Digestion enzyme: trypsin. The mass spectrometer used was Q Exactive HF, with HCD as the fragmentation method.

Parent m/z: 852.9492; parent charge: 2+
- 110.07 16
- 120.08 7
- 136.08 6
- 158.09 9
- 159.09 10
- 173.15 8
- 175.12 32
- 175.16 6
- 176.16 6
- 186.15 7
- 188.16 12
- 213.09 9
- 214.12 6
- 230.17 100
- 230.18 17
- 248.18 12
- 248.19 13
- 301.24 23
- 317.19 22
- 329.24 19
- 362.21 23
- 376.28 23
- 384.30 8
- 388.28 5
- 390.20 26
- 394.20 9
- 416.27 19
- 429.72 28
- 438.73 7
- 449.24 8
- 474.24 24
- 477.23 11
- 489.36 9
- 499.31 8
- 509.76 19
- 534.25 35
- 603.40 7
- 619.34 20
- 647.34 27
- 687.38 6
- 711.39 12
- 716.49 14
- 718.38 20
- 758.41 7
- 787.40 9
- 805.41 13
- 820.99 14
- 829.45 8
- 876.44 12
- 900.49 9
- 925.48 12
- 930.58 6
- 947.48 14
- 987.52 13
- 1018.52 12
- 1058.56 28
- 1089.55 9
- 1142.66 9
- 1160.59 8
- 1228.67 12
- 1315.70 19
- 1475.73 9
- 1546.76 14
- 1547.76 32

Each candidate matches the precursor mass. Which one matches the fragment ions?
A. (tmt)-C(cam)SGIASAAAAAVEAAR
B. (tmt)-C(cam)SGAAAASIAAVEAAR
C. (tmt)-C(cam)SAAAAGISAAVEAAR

Candidate A. Tally of matched b and y ions: 21 for A, 11 for B and 10 for C.

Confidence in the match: very strong, 99%
Marked peaks:
ion	m/z
y1	175.12
y3	317.19
y7	687.38
y8	758.41
y9	829.45
y10	900.49
y11	987.52
y12	1058.56
y14	1228.67
y15	1315.70
b1	390.20
b2	477.23
b3	534.25
b4	647.34
b5	718.38
b6	805.41
b7	876.44
b8	947.48
b9	1018.52
b10	1089.55
b11	1160.59
y1-17	158.09
b6-18	787.40
a1	362.21
a2	449.24
a4	619.34
int AAA	214.12
whole tag	230.17